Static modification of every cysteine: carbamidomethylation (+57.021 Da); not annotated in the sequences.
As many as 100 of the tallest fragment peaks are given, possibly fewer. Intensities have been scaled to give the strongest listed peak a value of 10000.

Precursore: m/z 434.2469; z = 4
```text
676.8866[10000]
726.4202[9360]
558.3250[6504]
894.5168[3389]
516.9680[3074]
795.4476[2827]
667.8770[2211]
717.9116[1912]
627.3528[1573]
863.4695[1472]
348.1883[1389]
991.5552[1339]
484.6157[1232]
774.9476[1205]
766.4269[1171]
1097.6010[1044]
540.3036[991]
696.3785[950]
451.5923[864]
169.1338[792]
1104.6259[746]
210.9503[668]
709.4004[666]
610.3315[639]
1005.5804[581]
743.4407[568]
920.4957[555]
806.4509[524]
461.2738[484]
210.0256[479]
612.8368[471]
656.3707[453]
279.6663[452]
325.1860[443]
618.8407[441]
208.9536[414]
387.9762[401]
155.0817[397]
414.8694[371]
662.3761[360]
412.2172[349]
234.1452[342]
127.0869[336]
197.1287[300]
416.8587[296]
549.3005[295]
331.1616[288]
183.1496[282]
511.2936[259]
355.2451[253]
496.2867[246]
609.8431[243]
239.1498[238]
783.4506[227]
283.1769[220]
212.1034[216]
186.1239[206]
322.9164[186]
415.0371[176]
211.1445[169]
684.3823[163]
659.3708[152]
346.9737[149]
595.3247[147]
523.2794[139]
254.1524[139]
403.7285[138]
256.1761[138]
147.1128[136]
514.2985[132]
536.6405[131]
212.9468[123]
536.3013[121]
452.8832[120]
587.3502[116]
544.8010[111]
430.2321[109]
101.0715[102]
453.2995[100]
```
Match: AGGPVVRPQEGKPINSK
Certainty: high, 99%
Competing matches: none close
Formula: C75H128N24O23 | Mass error: +0.0 ppm | Matched intensity: 69% | Bonds covered: 11 of 16 | Taxon: Chlamydomonas reinhardtii | Residues whose order the peaks leave open: A1-G3, P8-E10, G11-K12
Ion assignments: [(101.0715, "a2"), (127.0869, "internal GP-28"), (147.1128, "y1"), (155.0817, "internal GP"), (169.1338, "internal PV-28"), (183.1496, "internal PI-28"), (186.1239, "internal GK"), (197.1287, "internal PV"), (211.1445, "internal PI"), (212.1034, "internal GGP"), (234.1452, "y2"), (254.1524, "internal GPV"), (256.1761, "internal VR"), (279.6663, "y5(2+)"), (283.1769, "internal GKP"), (325.1860, "internal PIN"), (331.1616, "y3-17"), (348.1883, "y3"), (355.2451, "internal VVR"), (387.9762, "y14(4+)"), (412.2172, "internal EGKP"), (451.5923, "y12(3+)"), (461.2738, "y4"), (484.6157, "y13(3+)"), (516.9680, "y14(3+)"), (549.3005, "y10(2+)"), (558.3250, "y5"), (618.8407, "y11-17(2+)"), (627.3528, "y11(2+)"), (667.8770, "y12-18(2+)"), (676.8866, "y12(2+)"), (717.9116, "y13-17(2+)"), (726.4202, "y13(2+)"), (743.4407, "y7"), (766.4269, "y14-17(2+)"), (774.9476, "y14(2+)"), (1097.6010, "y10")]

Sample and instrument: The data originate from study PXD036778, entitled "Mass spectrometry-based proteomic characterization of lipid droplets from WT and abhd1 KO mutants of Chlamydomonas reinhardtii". Sampled organism(s): Chlamydomonas reinhardtii. Lipid droplets isolated by sucrose gradient flotation from French-press lysed N-starved cells, detergent and salt washed, trypsin digested, nanoLC-MS/MS on Q Exactive HF, label-free. Sample conditions: material: isolated lipid droplets; treatment: nitrogen starvation; genotype: abhd1-2 knockout. Protease used: trypsin. Which instrument? Q Exactive HF.